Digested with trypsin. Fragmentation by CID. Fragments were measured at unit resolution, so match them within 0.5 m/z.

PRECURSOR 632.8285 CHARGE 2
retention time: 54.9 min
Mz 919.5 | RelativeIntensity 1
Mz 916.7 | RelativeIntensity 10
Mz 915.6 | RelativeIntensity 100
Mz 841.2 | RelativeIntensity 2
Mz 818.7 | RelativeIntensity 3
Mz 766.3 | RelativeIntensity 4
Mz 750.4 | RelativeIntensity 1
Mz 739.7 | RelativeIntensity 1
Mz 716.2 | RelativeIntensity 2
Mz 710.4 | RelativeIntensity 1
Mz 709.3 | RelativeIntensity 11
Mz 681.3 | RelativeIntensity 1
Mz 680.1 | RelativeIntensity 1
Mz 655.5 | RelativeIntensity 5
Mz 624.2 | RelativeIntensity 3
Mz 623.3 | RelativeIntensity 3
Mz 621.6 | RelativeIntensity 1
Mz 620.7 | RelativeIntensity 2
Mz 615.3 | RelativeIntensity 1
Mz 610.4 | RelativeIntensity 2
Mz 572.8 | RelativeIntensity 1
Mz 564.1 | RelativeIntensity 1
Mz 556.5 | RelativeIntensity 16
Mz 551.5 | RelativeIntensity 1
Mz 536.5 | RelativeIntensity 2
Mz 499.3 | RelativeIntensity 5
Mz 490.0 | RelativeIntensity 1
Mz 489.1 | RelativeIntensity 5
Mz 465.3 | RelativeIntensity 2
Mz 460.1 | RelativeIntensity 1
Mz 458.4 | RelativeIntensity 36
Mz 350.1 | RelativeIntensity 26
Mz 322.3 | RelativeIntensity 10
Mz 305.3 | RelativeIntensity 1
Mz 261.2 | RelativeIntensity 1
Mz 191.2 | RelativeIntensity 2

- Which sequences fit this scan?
  YWPYVGPQVR, probability 99%

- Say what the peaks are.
  a2	322.3
b2	350.1
y8 2+	458.4
y4	499.3
y5	556.5
b4	610.4
y6	655.5
b5	709.3
b5 isotope	710.4
b6	766.3
y7	818.7
y8	915.6
y8 isotope	916.7

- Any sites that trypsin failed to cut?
  Zero.

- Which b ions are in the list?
  b2, b4, b5 and b6.

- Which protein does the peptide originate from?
  Beta-galactosidase (A0A8W8MEK8), residues 685 to 694 (not unique: other genes encoding it, 2).

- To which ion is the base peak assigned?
  You are looking at y8 at m/z 915.6, which corresponds to the last 8 residues (PYVGPQVR), charge 1+.